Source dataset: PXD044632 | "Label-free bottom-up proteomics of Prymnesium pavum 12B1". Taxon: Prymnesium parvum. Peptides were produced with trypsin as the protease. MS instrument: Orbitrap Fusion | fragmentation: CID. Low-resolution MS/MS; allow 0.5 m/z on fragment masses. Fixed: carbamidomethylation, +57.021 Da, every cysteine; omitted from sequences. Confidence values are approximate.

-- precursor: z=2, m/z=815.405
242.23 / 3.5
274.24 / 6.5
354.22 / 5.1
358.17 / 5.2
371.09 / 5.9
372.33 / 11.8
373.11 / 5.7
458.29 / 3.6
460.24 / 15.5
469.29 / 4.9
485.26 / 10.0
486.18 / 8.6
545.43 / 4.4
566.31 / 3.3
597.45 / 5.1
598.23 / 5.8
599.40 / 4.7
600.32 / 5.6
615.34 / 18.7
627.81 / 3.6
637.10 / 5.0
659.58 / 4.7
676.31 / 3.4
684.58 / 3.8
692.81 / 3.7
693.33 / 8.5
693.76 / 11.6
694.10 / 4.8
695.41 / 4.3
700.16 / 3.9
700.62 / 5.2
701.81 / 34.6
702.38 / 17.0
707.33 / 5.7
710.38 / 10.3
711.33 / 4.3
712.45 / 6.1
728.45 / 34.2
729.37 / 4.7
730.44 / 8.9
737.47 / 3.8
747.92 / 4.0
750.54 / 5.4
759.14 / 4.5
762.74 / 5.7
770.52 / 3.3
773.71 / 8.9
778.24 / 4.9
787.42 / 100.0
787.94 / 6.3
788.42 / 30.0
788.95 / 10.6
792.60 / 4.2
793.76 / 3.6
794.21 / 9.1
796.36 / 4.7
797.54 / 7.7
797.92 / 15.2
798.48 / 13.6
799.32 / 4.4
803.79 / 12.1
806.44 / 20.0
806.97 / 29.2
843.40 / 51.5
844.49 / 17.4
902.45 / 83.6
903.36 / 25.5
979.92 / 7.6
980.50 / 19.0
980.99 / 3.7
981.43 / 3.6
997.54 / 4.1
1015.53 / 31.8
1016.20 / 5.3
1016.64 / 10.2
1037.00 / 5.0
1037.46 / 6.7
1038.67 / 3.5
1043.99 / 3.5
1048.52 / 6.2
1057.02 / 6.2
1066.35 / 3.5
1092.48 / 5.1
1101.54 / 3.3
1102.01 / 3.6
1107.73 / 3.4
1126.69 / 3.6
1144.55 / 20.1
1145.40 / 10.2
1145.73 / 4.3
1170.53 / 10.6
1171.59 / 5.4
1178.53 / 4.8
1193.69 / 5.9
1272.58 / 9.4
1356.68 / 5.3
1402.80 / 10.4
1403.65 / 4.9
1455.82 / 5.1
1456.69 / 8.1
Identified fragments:
  274.24 y2+
  358.17 b3+
  458.29 a4+
  460.24 y4+
  469.29 b4-NH3+
  597.45 b5-H2O+
  598.23 b5-NH3+
  615.34 b5+
  693.33 y12++
  710.38 b6-H2O+
  728.45 b6+
  729.37 b6+ M+1
  787.42 y7+
  806.44 parent-H2O++
  843.40 b7+
  844.49 b7+ M+1
  902.45 y8+
  903.36 y8+ M+1
  997.54 y9-H2O+
  1015.53 y9+
  1144.55 y10+
  1145.40 y10+ M+1
  1170.53 b10+
  1171.59 b10+ M+1
  1272.58 y11+
  1356.68 b12+
  1455.82 b13+
Shortlist:
  LMLQELDPTEGEVR, 99%
Modified residues: none
Calculated mass: 1628.8080 Da
Bonds covered: 9 of 13
Protein match: ATP-dependent transporter ycf16 (AB1Y20_014080, A0AB34IGX6)
Protein positions: 436-449
Precursor neutral mass: 1628.795 Da